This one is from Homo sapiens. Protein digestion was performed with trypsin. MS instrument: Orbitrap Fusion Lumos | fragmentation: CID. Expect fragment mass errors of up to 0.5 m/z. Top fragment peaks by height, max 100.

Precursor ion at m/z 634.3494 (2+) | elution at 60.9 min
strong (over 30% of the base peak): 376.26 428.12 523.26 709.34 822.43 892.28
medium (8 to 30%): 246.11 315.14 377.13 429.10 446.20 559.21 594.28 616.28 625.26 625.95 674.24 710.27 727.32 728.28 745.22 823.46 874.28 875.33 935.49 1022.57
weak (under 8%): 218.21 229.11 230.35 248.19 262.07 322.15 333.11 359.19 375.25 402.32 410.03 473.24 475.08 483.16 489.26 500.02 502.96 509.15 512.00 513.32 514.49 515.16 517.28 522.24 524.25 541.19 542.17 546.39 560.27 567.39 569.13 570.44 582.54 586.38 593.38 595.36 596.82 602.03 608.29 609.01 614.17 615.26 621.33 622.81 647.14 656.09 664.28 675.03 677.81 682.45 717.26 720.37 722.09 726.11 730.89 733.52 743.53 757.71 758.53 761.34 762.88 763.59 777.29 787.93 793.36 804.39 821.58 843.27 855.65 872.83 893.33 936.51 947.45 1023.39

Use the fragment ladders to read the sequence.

The precursor appears at m/z 634.3494 with charge 2+; its neutral mass is 1266.684 Da.

Starting from water plus a proton (19.018), the y series reads from the C-terminus:
y1 376.26: +357.24 = K(+229.16)
y2 523.26: +147.00 = F
y3 594.28: +71.02 = A
y4 709.34: +115.06 = D
y5 822.43: +113.09 = L/I
y6 935.49: +113.06 = L/I
y7 1022.57: +87.08 = S
Last y ion to MH+: 245.12 = possibly M + N

We read the b series from the N-terminus, starting from a proton (1.007):
b2 246.11: +245.10 = possibly M + N
b3 333.11: +87.00 = S
b4 446.20: +113.09 = L/I
b5 559.21: +113.01 = L/I
b6 674.24: +115.03 = D
b7 745.22: +70.98 = A
b8 892.28: +147.06 = F
Remaining mass between the last b ion and MH+ - H2O: 357.40 = K(+229.16)

So far the sequence reads <gap 245.10>SLLDAFK(tmt), with masses in place of the unread parts. Leu and Ile weigh the same, so both are written L.

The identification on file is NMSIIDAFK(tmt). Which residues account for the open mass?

The gap of 245.10 is NM, calculated 245.083.
The whole peptide comes to 1266.684 Da, against 1266.684 measured.

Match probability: 0.99
Explained peaks: 246.11 -> b2, 315.14 -> b3-H2O, 333.11 -> b3, 359.19 -> y1-NH3, 376.26 -> y1, 377.13 -> y1 isotope, 428.12 -> b4-H2O, 446.20 -> b4, 523.26 -> y2, 524.25 -> y2 isotope, 541.19 -> b5-H2O, 559.21 -> b5, 560.27 -> b5 isotope, 594.28 -> y3, 595.36 -> y3 isotope, 625.26 -> parent-H2O++, 674.24 -> b6, 709.34 -> y4, 710.27 -> y4 isotope, 727.32 -> b7-H2O, 728.28 -> b7-NH3, 745.22 -> b7, 804.39 -> y5-H2O, 822.43 -> y5, 823.46 -> y5 isotope, 874.28 -> b8-H2O, 875.33 -> b8-NH3, 892.28 -> b8, 893.33 -> b8 isotope, 935.49 -> y6, 936.51 -> y6 isotope, 1022.57 -> y7, 1023.39 -> y7 isotope